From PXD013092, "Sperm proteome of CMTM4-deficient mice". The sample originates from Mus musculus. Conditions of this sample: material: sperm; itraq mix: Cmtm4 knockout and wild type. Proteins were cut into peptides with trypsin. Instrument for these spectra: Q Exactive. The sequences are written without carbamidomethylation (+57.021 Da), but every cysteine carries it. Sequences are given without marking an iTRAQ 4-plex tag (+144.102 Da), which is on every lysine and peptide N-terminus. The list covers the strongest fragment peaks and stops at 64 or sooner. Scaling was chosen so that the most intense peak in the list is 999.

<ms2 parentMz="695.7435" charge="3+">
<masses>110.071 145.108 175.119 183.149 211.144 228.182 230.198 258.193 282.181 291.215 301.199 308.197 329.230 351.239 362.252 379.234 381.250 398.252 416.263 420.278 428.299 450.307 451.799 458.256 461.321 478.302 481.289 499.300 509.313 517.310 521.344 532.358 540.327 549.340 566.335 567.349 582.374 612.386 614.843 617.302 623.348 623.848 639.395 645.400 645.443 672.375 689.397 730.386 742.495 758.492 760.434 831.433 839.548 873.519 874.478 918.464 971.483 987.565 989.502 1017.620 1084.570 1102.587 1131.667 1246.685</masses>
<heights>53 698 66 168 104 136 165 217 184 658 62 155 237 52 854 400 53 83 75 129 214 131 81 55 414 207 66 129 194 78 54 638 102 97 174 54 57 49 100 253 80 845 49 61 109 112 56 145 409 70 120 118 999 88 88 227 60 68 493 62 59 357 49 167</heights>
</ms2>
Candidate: IASTLKDNDPPIAVAK - 99%
Mods: only the fixed ones
Formula: C85[13C]9H161N22[15N]3O27
Precursor error: -5.8 ppm
Bond coverage: 14 of 15
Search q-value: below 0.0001
Precursor neutral mass: 2084.209 Da
Residues the ladder does not order: L5-K6
Peak identities: {"291.215": "y1", "362.252": "y2", "461.321": "y3", "532.358": "y4", "645.443": "y5", "742.495": "y6", "839.548": "y7", "420.278": "y7(2+)", "258.193": "b1", "329.230": "b2", "416.263": "b3", "517.310": "b4", "451.799": "b6(2+)", "1017.620": "b7", "509.313": "b7(2+)", "1131.667": "b8", "566.335": "b8(2+)", "1246.685": "b9", "623.848": "b9(2+)", "672.375": "b10(2+)", "398.252": "b3-H2O", "499.300": "b4-H2O", "612.386": "b5-H2O", "614.843": "b9-H2O(2+)", "230.198": "a1", "183.149": "internal-PI-CO", "211.144": "internal-PI", "282.181": "internal-PIA", "308.197": "internal-PPI", "379.234": "internal-PPIA", "381.250": "internal-PIAV", "478.302": "internal-PPIAV", "549.340": "internal-PPIAVA", "617.302": "internal-KDND", "145.108": "whole tag"}